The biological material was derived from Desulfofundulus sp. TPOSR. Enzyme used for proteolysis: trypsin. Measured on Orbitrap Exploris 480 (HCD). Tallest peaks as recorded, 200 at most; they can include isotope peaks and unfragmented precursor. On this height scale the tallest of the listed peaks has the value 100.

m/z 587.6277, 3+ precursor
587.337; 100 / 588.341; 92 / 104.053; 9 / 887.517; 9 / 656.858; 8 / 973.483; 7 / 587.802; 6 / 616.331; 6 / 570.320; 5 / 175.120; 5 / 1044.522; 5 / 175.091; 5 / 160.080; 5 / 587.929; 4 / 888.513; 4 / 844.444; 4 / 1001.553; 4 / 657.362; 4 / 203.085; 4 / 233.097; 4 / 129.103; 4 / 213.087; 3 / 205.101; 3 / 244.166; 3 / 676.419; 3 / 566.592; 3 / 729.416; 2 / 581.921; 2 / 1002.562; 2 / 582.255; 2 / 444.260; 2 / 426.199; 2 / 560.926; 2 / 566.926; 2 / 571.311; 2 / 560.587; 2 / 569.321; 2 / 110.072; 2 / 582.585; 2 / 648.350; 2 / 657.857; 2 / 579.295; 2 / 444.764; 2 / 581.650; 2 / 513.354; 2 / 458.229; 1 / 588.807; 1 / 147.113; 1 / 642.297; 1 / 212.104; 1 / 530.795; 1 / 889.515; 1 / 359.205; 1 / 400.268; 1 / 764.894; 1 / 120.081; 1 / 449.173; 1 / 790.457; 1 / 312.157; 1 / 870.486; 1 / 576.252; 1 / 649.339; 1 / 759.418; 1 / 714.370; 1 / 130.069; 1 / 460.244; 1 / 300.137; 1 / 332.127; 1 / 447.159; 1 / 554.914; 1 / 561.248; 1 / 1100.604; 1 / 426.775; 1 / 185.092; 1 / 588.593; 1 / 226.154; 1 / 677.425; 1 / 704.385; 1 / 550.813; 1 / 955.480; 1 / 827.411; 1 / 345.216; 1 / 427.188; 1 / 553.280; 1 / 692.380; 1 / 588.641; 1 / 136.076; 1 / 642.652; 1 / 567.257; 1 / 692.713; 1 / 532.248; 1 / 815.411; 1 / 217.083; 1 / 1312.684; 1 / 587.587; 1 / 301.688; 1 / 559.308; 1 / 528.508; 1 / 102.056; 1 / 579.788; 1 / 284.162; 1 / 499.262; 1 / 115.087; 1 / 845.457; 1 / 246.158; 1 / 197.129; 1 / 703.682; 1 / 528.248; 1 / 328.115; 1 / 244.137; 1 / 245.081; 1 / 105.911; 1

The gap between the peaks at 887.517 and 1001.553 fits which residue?
Here the gap is 114.036, a match for asparagine (N) with its residue mass of 114.043.

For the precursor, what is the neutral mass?
1759.861 Da = 3 × (m/z − 1.00728).

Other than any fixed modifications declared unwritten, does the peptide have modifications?
No modification to report.

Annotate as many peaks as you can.
147.113 is y1 +K, 244.166 is y2 +P, 400.268 is y3 +R, 513.354 is y4 +I, 676.419 is y5 +Y, 790.457 is y6 +N, 887.517 is y7 +P, 444.260 is y7^2, 1001.553 is y8 +N, 550.813 is y9^2 +V, 1312.684 is y11 +PD, 656.858 is y11^2, 714.370 is y12^2 +D, 764.894 is y13^2 +T, 815.411 is y14^2 +T, 233.097 is b2 +MT, 449.173 is b4 +TD, 129.103 is y1-H2O, 226.154 is y2-H2O, 870.486 is y7-NH3, 648.350 is y11-NH3^2, 205.101 is a2, 312.157 is PDV internal, 328.115 is DPD internal, 426.199 is PDVN internal, 104.053 is imm. M, 136.076 is imm. Y, 444.764 is y7^2 iso1, 657.362 is y11^2 iso1, 677.425 is y5 iso1, 888.513 is y7 iso1, 889.515 is y7 iso2, 1002.562 is y8 iso1

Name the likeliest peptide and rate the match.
{"MTTDPDVNPNYIRPK": "firm"}

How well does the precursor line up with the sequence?
Calculated m/z 587.6260 implies an error of +2.8 ppm.

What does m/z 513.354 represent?
m/z: 513.354 | Ion: y4 | Description: the last 4 residues (IRPK), charge 1+

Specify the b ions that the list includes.
b2 and b4.

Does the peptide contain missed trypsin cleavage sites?
Missed sites: 0.